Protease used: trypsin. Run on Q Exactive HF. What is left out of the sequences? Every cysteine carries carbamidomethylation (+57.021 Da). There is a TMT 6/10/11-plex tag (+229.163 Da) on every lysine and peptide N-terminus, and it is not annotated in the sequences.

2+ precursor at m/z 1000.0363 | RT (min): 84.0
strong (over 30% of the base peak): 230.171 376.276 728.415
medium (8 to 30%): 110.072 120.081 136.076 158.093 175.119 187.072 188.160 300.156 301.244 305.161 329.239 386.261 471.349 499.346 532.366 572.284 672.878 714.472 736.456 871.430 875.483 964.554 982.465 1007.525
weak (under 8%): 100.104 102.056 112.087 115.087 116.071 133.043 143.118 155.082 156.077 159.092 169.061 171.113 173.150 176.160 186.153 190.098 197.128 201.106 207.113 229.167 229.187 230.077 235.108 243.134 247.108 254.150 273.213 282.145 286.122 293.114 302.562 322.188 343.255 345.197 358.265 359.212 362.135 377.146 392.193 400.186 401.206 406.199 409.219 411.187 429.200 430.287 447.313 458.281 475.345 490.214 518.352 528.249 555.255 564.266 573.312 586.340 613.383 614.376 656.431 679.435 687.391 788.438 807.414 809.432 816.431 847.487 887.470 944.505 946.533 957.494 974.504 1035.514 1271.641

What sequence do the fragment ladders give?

The precursor, m/z 1000.0363 with charge state 2+, has neutral mass 1998.058 Da.

Here is the y series, read from the C-terminus and starting from water plus a proton (19.018):
y1 376.276: +357.258 = K(+229.16)
y2 475.345: +99.069 = V
y3 532.366: +57.021 = G
y4 679.435: +147.069 = F
y5 736.456: +57.021 = G
y7 964.554: +228.098 = perhaps D + L/I, or E + V, or M + P, or N + N (order unknown)
y9 1271.641: +307.087 = perhaps C(+57.02) + F (order unknown)
How far from the last y ion to MH+? 727.42 = an unassigned stretch

b-ion ladder, read starting at the N-terminus, from a single proton (1.007):
b1 329.239: +328.232 = V with the terminal +229.16
b2 386.261: +57.022 = G
b3 499.346: +113.085 = L/I
b4 613.383: +114.037 = N
b5 728.415: +115.032 = D
b6 875.483: +147.068 = F
b7 1035.514: +160.031 = C(+57.02)

These singly charged ions give only part of the sequence: VGLNDFC[228.098 Da]GFGVK. L is written for L/I.

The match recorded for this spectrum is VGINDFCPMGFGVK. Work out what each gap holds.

228.098 Da is PM, whose residues add up to 228.093.
Peptide mass: 1998.047 Da (calculated).

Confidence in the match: firm, 99%
Assignments:
230.171,tag ion
376.276,y1
728.415,b5
386.261,b2
329.239,b1
301.244,a1
120.081,Imm-F
964.554,y7
736.456,y5
532.366,y3
471.349,a3
499.346,b3
1007.525,a7
875.483,b6
1035.514,b7
679.435,y4
613.383,b4
475.345,y2
847.487,a6
286.122,int PMG
133.043,Imm-C(cam)
1271.641,y9
377.146,int NDF
400.186,int GIND
358.265,a2
490.214,int PMGFG